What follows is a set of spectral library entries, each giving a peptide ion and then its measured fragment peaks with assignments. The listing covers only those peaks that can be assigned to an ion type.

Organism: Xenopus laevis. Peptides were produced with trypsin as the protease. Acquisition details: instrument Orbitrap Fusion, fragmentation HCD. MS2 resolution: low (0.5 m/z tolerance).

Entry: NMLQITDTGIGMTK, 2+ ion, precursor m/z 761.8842
(129.0; 192) y1-H2O
(147.1; 130) y1
(218.0; 864) a2
(229.0; 123) b2-NH3
(246.1; 979) b2
(341.1; 123) b3-H2O
(342.2; 156) b3-NH3
(359.1; 802) b3
(360.1; 132) b3 isotope
(436.2; 470) y4
(437.2; 97) y4 isotope
(453.2; 94) y9-H2O++
(487.2; 215) b4
(549.2; 102) y5
(583.3; 70) b5-NH3
(600.2; 96) b5
(606.3; 221) y6
(607.3; 97) y6 isotope
(707.4; 371) y7
(708.4; 126) y7 isotope
(822.4; 281) y8
(823.4; 116) y8 isotope
(905.5; 96) y9-H2O
(923.4; 999) y9
(924.3; 371) y9 isotope
(1018.5; 63) y10-H2O
(1036.5; 890) y10
(1037.5; 379) y10 isotope
(1146.5; 167) y11-H2O
(1147.5; 543) y11-NH3
(1148.5; 242) y11-NH3 isotope
(1164.5; 537) y11
(1165.5; 331) y11 isotope
(1277.5; 372) y12
(1278.7; 205) y12 isotope
P(correct): 99%

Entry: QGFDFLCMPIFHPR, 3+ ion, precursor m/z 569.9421
(120.2; 317) imm F
(175.1; 250) y1
(272.2; 403) y2
(383.7; 843) y6++
(409.4; 413) y3
(556.4; 617) y4
(688.4; 205) y11++
(690.4; 154) b6-H2O
(766.3; 999) y6
(793.3; 344) b7-H2O
(794.2; 135) b7-H2O isotope
(897.4; 108) y7
(924.4; 192) b8-H2O
(1000.6; 219) y8
(1039.4; 100) b9
(1113.5; 71) y9
P(correct): 99%

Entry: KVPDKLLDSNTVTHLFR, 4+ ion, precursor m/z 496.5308
(175.2; 960) y1
(228.1; 305) b2
(285.2; 496) b5++
(286.7; 345) y4++
(341.1; 365) b6++
(417.2; 798) y3-H2O
(435.3; 405) y3
(572.4; 541) y4
(586.2; 558) y15+++ or y10-H2O++
(673.4; 999) y5
(674.3; 567) y5 isotope
(873.5; 185) y7
(878.4; 330) y15++
(1074.5; 76) y9
(1075.4; 53) y9 isotope
(1189.6; 96) y10
(1302.7; 91) y11
P(correct): 99%